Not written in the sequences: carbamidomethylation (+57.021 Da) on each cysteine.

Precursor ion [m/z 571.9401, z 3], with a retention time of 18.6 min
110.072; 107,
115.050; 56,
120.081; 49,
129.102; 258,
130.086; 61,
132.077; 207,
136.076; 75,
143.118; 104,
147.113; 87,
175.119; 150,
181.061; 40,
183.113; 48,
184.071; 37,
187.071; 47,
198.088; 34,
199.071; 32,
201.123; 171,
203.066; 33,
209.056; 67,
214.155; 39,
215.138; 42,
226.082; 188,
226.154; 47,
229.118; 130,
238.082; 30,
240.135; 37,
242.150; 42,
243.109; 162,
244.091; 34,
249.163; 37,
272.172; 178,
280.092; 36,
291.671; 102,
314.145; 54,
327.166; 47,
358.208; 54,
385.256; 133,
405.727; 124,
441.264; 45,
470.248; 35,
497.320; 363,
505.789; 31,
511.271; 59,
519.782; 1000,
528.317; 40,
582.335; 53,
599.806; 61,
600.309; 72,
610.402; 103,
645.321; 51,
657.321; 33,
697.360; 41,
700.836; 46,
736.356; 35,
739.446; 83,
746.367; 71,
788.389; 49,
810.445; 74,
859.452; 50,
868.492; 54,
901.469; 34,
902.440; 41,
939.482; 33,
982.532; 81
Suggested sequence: NQASDSENEELPKPR, high
PTMs: none; Chemical formula: C69H112N22O29; Matched intensity: 29%; Backbone bonds with an ion: 11 of 14; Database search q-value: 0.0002; Observed mass: 1712.798 Da; Order not shown by the fragments: N1-Q2, S6-E7, P12-K13
Annotation:
110.072; 107 (n/a),
115.050; 56 (n/a),
120.081; 49 (n/a),
129.102; 258 (n/a),
130.086; 61 (n/a),
132.077; 207 (n/a),
136.076; 75 (n/a),
143.118; 104 (n/a),
147.113; 87 (n/a),
175.119; 150 (y1),
181.061; 40 (n/a),
183.113; 48 (n/a),
184.071; 37 (n/a),
187.071; 47 (n/a),
198.088; 34 (n/a),
199.071; 32 (n/a),
201.123; 171 (n/a),
203.066; 33 (n/a),
209.056; 67 (n/a),
214.155; 39 (n/a),
215.138; 42 (n/a),
226.082; 188 (b2-NH3),
226.154; 47 (n/a),
229.118; 130 (n/a),
238.082; 30 (n/a),
240.135; 37 (n/a),
242.150; 42 (n/a),
243.109; 162 (b2),
244.091; 34 (n/a),
249.163; 37 (y4^2+),
272.172; 178 (y2),
280.092; 36 (n/a),
291.671; 102 (n/a),
314.145; 54 (b3),
327.166; 47 (n/a),
358.208; 54 (n/a),
385.256; 133 (n/a),
405.727; 124 (n/a),
441.264; 45 (n/a),
470.248; 35 (n/a),
497.320; 363 (y4),
505.789; 31 (n/a),
511.271; 59 (n/a),
519.782; 1000 (n/a),
528.317; 40 (n/a),
582.335; 53 (n/a),
599.806; 61 (y10^2+),
600.309; 72 (y10^2+ isotope),
610.402; 103 (y5),
645.321; 51 (n/a),
657.321; 33 (y11^2+),
697.360; 41 (n/a),
700.836; 46 (y12^2+),
736.356; 35 (y13^2+),
739.446; 83 (y6),
746.367; 71 (n/a),
788.389; 49 (n/a),
810.445; 74 (n/a),
859.452; 50 (n/a),
868.492; 54 (y7),
901.469; 34 (n/a),
902.440; 41 (n/a),
939.482; 33 (n/a),
982.532; 81 (y8)

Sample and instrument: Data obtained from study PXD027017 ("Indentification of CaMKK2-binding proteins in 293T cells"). Sample species: Homo sapiens. Sample conditions: strain: HEK293T; material: cells; genotype: overexpression of Flag-CaMKK2; treatment: pull-down with bait Flag-CaMKK2; extract: anti-Flag immunoprecipitate. Cleavage enzyme: trypsin. Data were collected with HCD fragmentation on Q Exactive.